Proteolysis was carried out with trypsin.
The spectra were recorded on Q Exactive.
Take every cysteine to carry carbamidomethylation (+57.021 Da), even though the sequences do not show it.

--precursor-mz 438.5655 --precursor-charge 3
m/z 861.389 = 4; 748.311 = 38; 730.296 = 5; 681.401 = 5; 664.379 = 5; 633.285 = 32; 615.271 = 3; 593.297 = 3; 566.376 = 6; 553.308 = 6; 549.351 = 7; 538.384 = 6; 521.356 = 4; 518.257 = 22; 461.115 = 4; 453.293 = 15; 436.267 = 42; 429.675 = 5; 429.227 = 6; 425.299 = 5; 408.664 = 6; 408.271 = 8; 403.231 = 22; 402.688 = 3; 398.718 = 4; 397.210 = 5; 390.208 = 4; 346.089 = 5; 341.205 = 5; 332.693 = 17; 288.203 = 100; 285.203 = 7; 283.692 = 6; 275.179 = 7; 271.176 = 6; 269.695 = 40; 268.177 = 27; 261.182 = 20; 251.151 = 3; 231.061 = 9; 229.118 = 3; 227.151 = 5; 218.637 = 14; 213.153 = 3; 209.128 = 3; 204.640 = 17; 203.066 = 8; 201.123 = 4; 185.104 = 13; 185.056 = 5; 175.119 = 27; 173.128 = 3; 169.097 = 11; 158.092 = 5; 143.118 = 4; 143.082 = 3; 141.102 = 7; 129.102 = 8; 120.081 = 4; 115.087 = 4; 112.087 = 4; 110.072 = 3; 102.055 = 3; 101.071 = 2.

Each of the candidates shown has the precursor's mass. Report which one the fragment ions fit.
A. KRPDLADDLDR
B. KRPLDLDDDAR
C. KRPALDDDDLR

Option C, KRPALDDDDLR. Matched b and y ions: 9 for A, 3 for B and 16 for C.

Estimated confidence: secure, 99%
Peak labels: imm R-NH3 = 112.087 | int PA-CO = 141.102 | y1-NH3 = 158.092 | int PA = 169.097 | y1 = 175.119 | int LD-CO = 201.123 | int DD-CO = 203.066 | b4-NH3^2 = 218.637 | b4^2 = 227.151 | int LD = 229.118 | int DD = 231.061 | b2-NH3 = 268.177 | y2-NH3 = 271.176 | b5-NH3^2 = 275.179 | b5^2 = 283.692 | b2 = 285.203 | y2 = 288.203 | b6-NH3^2 = 332.693 | b6^2 = 341.205 | int DDD = 346.089 | b7-NH3^2 = 390.208 | int PALD = 397.210 | b7^2 = 398.718 | y3 = 403.231 | a4 = 425.299 | b4-NH3 = 436.267 | b4 = 453.293 | int DDDD = 461.115 | y4 = 518.257 | a5 = 538.384 | b5-NH3 = 549.351 | b5 = 566.376 | y10^2 = 593.297 | y5-H2O = 615.271 | y5 = 633.285 | b6-NH3 = 664.379 | b6 = 681.401 | y6-H2O = 730.296 | y6 = 748.311 | y7 = 861.389